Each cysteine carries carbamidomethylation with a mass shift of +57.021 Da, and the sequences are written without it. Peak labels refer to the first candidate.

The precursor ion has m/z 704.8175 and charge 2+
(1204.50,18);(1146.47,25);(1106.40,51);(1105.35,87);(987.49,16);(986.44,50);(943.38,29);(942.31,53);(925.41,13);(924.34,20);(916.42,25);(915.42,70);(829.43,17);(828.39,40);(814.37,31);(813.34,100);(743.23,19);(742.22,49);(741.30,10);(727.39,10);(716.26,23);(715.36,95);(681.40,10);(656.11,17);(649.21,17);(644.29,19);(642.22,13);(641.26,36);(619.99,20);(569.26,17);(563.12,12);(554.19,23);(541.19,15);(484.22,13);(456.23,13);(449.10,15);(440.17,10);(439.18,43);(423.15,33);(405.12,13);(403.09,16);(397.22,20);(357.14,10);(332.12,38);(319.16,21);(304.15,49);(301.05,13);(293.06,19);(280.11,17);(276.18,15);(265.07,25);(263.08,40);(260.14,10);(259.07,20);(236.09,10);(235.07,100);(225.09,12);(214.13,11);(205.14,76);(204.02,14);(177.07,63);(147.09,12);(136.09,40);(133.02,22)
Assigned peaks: 147.09 = y1 +K, 439.18 = y3 +YE, 554.19 = y4 +D, 641.26 = y5 +S, 742.22 = y6 +T, 813.34 = y7 +A, 942.31 = y8 +E, 1105.35 = y9 +Y, 1204.50 = y10 +V, 205.14 = b2 +GF, 304.15 = b3 +V, 259.07 = y2-NH3, 924.34 = y8-H2O, 449.10 = b4-H2O, 649.21 = b6-H2O, 177.07 = a2, 276.18 = a3 or y2, 136.09 = Y immonium, 440.17 = y3 isotope, 642.22 = y5 isotope, 743.23 = y6 isotope, 814.37 = y7 isotope, 925.41 = y8-H2O isotope, 943.38 = y8 isotope, 1106.40 = y9 isotope
Match: GFVYEATSDYEK
Confidence: 99%
Other candidates: n/a
Elemental formula: C64H89N13O23 | Calculated mass: 1407.6194 Da | Error: +0.7 ppm | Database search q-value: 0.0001 | Protein match: Tetratricopeptide TPR_2 (Tery_3314, Q10ZA6) | Location: 122-133 | Species: Trichodesmium erythraeum | Measured neutral mass: 1407.620 Da | Order taken from the database: G1-F2, Y10-E11

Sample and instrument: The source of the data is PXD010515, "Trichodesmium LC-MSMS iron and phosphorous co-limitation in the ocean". The sample analysed here came from Trichodesmium erythraeum IMS101. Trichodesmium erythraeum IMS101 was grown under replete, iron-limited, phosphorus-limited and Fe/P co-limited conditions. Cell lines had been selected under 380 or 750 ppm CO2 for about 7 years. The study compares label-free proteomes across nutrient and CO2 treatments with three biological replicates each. Recorded for this sample: strain: IMS101. enzyme=trypsin. The data come from Orbitrap Fusion. Fragment tolerance: 0.5 m/z.